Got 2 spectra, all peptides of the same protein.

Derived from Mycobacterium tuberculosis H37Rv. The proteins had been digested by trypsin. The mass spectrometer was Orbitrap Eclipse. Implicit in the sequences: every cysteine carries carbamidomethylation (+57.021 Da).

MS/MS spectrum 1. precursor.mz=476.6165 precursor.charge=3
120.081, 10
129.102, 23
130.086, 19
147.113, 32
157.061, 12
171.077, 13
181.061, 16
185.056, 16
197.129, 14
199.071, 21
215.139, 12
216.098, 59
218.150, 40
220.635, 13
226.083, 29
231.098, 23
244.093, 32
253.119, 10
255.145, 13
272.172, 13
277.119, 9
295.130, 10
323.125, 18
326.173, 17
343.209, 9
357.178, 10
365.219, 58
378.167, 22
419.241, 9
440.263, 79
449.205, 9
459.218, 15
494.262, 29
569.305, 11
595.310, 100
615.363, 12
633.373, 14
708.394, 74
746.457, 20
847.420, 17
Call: LPAHITLLEPAPR
How sure: 0.99
Fragment assignments:
120.081, 10 (none)
129.102, 23 (none)
130.086, 19 (none)
147.113, 32 (none)
157.061, 12 (none)
171.077, 13 (none)
181.061, 16 (none)
185.056, 16 (none)
197.129, 14 (none)
199.071, 21 (none)
215.139, 12 (none)
216.098, 59 (none)
218.150, 40 (none)
220.635, 13 (y(4)²⁺)
226.083, 29 (none)
231.098, 23 (none)
244.093, 32 (none)
253.119, 10 (none)
255.145, 13 (y(2)-NH3)
272.172, 13 (y(2))
277.119, 9 (none)
295.130, 10 (none)
323.125, 18 (none)
326.173, 17 (none)
343.209, 9 (y(3))
357.178, 10 (none)
365.219, 58 (none)
378.167, 22 (none)
419.241, 9 (b(4))
440.263, 79 (y(4))
449.205, 9 (none)
459.218, 15 (none)
494.262, 29 (none)
569.305, 11 (y(5))
595.310, 100 (none)
615.363, 12 (b(6)-H2O)
633.373, 14 (b(6))
708.394, 74 (none)
746.457, 20 (b(7))
847.420, 17 (none)

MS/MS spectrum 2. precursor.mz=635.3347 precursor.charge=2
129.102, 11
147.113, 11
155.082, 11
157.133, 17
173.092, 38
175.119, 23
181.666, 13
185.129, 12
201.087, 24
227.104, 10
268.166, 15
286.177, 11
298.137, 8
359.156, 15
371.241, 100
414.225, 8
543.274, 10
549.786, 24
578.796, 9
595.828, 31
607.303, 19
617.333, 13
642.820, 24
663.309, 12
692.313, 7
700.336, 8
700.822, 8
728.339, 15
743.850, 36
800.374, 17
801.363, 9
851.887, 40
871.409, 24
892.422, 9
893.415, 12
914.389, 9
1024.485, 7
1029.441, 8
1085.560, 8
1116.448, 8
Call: LATIAHQCEVK
How sure: 0.99
Fragment assignments:
129.102, 11 (y(1)-H2O)
147.113, 11 (y(1))
155.082, 11 (none)
157.133, 17 (a(2))
173.092, 38 (none)
175.119, 23 (none)
181.666, 13 (none)
185.129, 12 (b(2))
201.087, 24 (none)
227.104, 10 (none)
268.166, 15 (b(3)-H2O)
286.177, 11 (b(3))
298.137, 8 (none)
359.156, 15 (none)
371.241, 100 (none)
414.225, 8 (none)
543.274, 10 (y(9)²⁺)
549.786, 24 (none)
578.796, 9 (y(10)²⁺)
595.828, 31 (none)
607.303, 19 (none)
617.333, 13 (none)
642.820, 24 (none)
663.309, 12 (y(5))
692.313, 7 (none)
700.336, 8 (none)
700.822, 8 (none)
728.339, 15 (none)
743.850, 36 (none)
800.374, 17 (y(6))
801.363, 9 (none)
851.887, 40 (none)
871.409, 24 (y(7))
892.422, 9 (none)
893.415, 12 (none)
914.389, 9 (none)
1024.485, 7 (b(9))
1029.441, 8 (none)
1085.560, 8 (none)
1116.448, 8 (none)

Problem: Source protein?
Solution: Uncharacterized protein Rv2082 (Rv2082, Q10690).

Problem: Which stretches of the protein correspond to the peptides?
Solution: LATIAHQCEVK (76-86), LPAHITLLEPAPR (560-572).

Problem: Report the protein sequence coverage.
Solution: Coverage: 24 of 721 residues, 3%.